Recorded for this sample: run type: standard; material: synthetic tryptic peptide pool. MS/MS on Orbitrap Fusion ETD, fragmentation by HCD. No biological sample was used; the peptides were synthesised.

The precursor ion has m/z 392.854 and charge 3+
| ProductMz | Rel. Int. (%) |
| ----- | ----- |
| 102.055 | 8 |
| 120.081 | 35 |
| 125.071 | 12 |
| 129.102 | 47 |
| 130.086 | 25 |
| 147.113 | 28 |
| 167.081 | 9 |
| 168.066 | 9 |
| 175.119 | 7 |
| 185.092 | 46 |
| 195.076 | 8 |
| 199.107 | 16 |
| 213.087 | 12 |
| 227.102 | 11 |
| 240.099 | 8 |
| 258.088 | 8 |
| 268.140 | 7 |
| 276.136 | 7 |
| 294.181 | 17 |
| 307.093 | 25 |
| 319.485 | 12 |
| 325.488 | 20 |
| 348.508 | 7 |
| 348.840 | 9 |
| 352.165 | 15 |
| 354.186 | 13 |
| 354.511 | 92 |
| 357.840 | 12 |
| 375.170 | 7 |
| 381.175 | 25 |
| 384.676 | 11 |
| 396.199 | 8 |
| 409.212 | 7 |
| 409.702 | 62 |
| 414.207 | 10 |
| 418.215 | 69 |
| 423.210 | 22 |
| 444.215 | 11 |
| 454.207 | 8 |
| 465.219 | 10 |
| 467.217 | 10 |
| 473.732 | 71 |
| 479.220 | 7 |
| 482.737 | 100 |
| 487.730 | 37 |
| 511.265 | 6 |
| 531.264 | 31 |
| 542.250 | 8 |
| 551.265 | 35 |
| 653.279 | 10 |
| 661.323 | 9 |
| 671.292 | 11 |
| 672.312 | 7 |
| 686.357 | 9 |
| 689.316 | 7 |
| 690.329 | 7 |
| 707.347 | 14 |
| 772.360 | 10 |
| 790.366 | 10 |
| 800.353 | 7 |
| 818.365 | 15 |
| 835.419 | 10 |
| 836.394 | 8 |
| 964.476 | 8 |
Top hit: DPEQRPC[+57.0215]FK
Confidence: 99%
Also possible: none in contention
Modifications: carbamidomethylation on C7; Calculated monoisotopic mass: 1175.5393 Da; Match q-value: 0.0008; Residues whose order the peaks leave open: none
Annotated peaks: imm E 102.06, imm F 120.08, y1-H2O 129.10, y1-NH3 130.09, y1 147.11, a2 185.09, b2-H2O 195.08, PE-CO internal 199.11, b2 213.09, PE internal 227.10, PC[+57.0215] internal 258.09, y4++ 276.14, y2 294.18, y5++ 354.19, y8+++ 354.51, EQR-H2O internal 396.20, y6-NH3++ 409.70, EQR internal 414.21, y6++ 418.22, y3 454.21, y7-H2O++ 473.73, y7++ 482.74, PEQR internal 511.27, y8++ 531.26, QRPC[+57.0215] internal 542.25, y4 551.27, y6 835.42, y7 964.48